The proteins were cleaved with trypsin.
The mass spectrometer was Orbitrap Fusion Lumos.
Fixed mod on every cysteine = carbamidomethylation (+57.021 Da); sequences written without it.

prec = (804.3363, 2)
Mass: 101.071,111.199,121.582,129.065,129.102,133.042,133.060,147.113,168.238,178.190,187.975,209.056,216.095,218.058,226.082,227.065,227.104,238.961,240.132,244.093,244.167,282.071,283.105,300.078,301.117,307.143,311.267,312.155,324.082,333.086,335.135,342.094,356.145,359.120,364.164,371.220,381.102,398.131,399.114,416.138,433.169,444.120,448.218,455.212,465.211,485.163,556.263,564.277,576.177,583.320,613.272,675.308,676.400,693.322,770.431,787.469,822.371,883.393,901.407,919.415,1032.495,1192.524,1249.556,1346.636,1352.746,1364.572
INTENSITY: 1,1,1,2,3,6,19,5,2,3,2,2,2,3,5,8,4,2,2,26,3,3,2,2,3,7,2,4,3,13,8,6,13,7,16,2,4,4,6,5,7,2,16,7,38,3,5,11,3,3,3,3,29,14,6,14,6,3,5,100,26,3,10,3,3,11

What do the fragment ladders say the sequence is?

The precursor has m/z 804.3363 and charge 2+, which gives a neutral mass of 1606.658 Da.

y series from the C-terminal end, starting value H2O + H+ (19.018):
y1 147.113: +128.095 = K
y2 307.143: +160.030 = C(+57.02)
y3 364.164: +57.021 = G
y4 465.211: +101.047 = T
y5 564.277: +99.066 = V
y6 693.322: +129.045 = E
y7 822.371: +129.049 = E
y8 919.415: +97.044 = P
y9 1032.495: +113.080 = L/I
y10 1192.524: +160.029 = C(+57.02)
y11 1249.556: +57.032 = G
y12 1364.572: +115.016 = D
From the final y ion to the full peptide (MH+): 243.09 = a gap consistent with D + Q, or E + N, or G + W

The b series is read from the N-terminus and starts from a proton (1.007):
b2 244.093: +243.086 = a gap consistent with D + Q, or E + N, or G + W
b3 359.120: +115.027 = D
b4 416.138: +57.018 = G
b5 576.177: +160.039 = C(+57.02)

Sequence with mass gaps: <243.086>DGCLPEEVTGCK. Each L may be isoleucine.

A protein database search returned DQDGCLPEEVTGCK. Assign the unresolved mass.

243.086 Da is DQ, whose residues add up to 243.086.
Calculated mass 1606.660 Da; observed 1606.658 Da.

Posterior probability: 0.99
Ions assigned: Q immonium = 101.07, y1-H2O = 129.10, C(cam) immonium = 133.04, y1 = 147.11, a2 = 216.10, internal-GC = 218.06, b2-H2O = 226.08, b2-NH3 = 227.07, internal-PE = 227.10, b2 = 244.09, y2 = 307.14, internal-DGC = 333.09, b3-NH3 = 342.09, internal-PEE = 356.15, b3 = 359.12, y3 = 364.16, b4-H2O = 398.13, b4-NH3 = 399.11, b4 = 416.14, internal-PEEV = 455.21, y4 = 465.21, internal-PEEVT = 556.26, y5 = 564.28, b5 = 576.18, y6-H2O = 675.31, y6 = 693.32, y7 = 822.37, y8-H2O = 901.41, y8 = 919.42, y9 = 1032.50, y10 = 1192.52, y11 = 1249.56, y12 = 1364.57